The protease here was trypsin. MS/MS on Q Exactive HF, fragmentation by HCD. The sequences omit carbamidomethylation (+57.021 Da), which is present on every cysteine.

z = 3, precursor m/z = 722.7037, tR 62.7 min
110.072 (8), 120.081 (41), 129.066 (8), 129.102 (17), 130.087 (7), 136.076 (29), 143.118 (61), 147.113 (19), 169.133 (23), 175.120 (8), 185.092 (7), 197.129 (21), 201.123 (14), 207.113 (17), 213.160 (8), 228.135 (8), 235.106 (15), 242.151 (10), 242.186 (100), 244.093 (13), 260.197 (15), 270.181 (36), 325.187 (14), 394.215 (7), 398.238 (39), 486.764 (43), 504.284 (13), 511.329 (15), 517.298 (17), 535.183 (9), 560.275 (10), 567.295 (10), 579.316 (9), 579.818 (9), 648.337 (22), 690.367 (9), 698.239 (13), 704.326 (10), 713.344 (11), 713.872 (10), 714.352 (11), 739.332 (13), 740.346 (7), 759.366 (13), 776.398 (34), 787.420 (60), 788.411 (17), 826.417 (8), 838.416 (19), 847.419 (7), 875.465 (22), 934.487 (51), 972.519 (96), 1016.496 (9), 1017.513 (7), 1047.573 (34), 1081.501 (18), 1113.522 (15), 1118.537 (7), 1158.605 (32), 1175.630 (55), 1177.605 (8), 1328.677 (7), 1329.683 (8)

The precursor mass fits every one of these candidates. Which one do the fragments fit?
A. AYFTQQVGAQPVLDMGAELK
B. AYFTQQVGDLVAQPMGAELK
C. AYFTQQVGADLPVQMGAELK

C, namely AYFTQQVGADLPVQMGAELK. Series b and y, matched ions: 8 for A, 8 for B and 13 for C.

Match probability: 0.99
Identified fragments: immonium F 120.08 | y(1)-H2O+ 129.10 | y(1)-NH3+ 130.09 | immonium Y 136.08 | y(1)+ 147.11 | a(2)+ 207.11 | internal VGA 228.14 | b(2)+ 235.11 | y(2)-H2O+ 242.19 | internal GAD 244.09 | y(2)+ 260.20 | internal PVQ 325.19 | y(9)++ 486.76 | y(5)+ 517.30 | y(6)+ 648.34 | b(6)+ 739.33 | y(7)-NH3+ 759.37 | y(7)+ 776.40 | b(7)+ 838.42 | y(8)+ 875.47 | y(9)+ 972.52 | b(10)+ 1081.50 | y(13)+ 1328.68 | y(13)+ iso1 1329.68